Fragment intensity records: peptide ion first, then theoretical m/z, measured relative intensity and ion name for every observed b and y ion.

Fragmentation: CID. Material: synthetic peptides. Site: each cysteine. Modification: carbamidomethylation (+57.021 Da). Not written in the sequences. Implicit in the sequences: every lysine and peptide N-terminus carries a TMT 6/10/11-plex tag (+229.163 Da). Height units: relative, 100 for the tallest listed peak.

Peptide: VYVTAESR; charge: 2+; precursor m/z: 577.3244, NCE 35
175.12 4 y1
262.15 67 y2
329.24 16 b1
462.23 3 y4
492.30 12 b2
563.28 8 y5
591.37 14 b3
662.35 7 y6
692.42 12 b4
763.46 17 b5
825.41 34 y7
892.50 100 b6
979.53 9 b7

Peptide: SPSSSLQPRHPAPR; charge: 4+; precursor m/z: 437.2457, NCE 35
175.12 8 y1
220.63 41 y4^2
272.17 18 y2
277.50 3 y7^3
289.16 3 y5^2
317.20 10 b1
320.18 10 y8^3
343.21 9 y3
357.88 10 y9^3
367.21 4 y6^2
386.89 19 y10^3
414.26 8 b2
415.74 100 y7^2
440.26 3 y4
468.59 4 b11^3
477.26 8 y13^3
479.77 39 y8^2
492.27 11 b12^3
501.29 14 b3
524.62 4 b13^3
536.31 41 y9^2
577.32 6 y5
579.83 34 y10^2
585.33 8 b9^2
588.32 9 b4
623.34 32 y11^2
653.86 61 b10^2
666.86 3 y12^2
675.35 15 b5
788.44 4 b6

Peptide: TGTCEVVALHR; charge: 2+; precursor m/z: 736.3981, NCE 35
312.18 11 y2
331.22 17 b1
388.24 10 b2
425.26 12 y3
489.29 20 b3
492.26 1 y8^2
496.30 28 y4
595.37 24 y5
649.32 27 b4
694.44 56 y6
778.36 67 b5
823.48 18 y7
877.43 63 b6
976.50 61 b7
983.51 26 y8
1047.53 88 b8
1084.56 15 y9
1141.58 55 y10
1160.62 100 b9
1297.68 52 b10

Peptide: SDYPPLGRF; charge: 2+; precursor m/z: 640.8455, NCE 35
317.20 4 b1
322.19 1 y2
379.21 2 y3
432.23 100 b2
558.31 28 b8^2
589.35 4 y5
595.29 30 b3
686.40 22 y6
692.35 4 b4
849.46 99 y7
902.48 10 b6
959.50 5 b7
964.49 4 y8

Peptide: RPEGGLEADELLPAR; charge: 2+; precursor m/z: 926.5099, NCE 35
343.21 7 y3
386.27 20 b1
456.29 3 y4
483.32 3 b2
484.77 1 b7^2
569.38 25 y5
577.80 12 b9^2
612.37 22 b3
642.33 13 b10^2
669.39 3 b4
685.35 1 y13^2
698.42 100 y6
726.41 1 b5
733.88 6 y14^2
755.41 9 b12^2
803.94 2 b13^2
813.45 6 y7
839.49 16 b6
884.48 23 y8
968.54 21 b7
1013.53 2 y9
1039.57 4 b8
1126.61 2 y10
1154.60 88 b9
1183.63 6 y11
1240.65 28 y12
1283.64 15 b10
1396.73 3 b11
1466.75 46 y14
1509.81 15 b12
1677.90 9 b14

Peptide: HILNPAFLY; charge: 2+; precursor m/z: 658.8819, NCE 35
295.17 5 y2
354.22 3 b4^2
402.75 9 b5^2
438.27 46 b6^2
442.23 2 y3
480.31 1 b2
511.80 100 b7^2
568.34 53 b8^2
593.40 5 b3
610.32 10 y5
707.44 18 b4
724.37 2 y6
875.53 10 b6
1022.60 14 b7